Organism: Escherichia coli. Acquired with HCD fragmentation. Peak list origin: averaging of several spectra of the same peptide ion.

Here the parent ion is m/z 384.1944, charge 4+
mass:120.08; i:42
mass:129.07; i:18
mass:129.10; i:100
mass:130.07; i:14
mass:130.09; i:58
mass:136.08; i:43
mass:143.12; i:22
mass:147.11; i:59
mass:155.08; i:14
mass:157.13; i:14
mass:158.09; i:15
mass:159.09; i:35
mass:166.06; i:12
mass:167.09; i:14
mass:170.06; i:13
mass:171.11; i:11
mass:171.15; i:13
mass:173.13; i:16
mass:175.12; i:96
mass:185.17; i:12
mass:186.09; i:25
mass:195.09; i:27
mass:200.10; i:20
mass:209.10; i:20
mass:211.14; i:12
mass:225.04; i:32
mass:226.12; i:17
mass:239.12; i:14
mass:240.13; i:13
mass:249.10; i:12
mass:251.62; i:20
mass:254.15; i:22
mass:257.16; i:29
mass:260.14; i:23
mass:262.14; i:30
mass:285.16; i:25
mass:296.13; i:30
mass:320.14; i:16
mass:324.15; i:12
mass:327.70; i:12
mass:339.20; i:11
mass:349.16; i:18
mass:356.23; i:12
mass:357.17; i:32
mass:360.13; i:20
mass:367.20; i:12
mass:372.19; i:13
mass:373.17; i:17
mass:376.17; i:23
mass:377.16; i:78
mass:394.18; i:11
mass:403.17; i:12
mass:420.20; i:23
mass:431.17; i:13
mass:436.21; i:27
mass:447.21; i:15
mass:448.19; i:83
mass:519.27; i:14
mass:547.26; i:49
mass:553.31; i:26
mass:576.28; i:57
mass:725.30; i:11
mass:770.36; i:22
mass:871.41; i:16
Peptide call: QQHAVVTGHWQDK
Estimated confidence: almost certain, 99%
Mods: none
Matched intensity: 47%
Protein match: L-arabinose isomerase (araA, P08202)
Location: 142-154
Explained peaks: 147.11: y1 | 262.14: y2 | 576.28: y4 | 357.17: y5++ | 770.36: y6 | 871.41: y7 | 436.21: y7++ | 394.18: b3 | 129.10: y1-H2O | 130.09: y1-NH3 | 372.19: y3-H2O | 373.17: y3-NH3 | 239.12: b2-H2O | 376.17: b3-H2O | 377.16: b3-NH3 | 447.21: b4-H2O | 448.19: b4-NH3 | 547.26: b5-NH3 | 296.13: internal TGH | 159.09: immonium W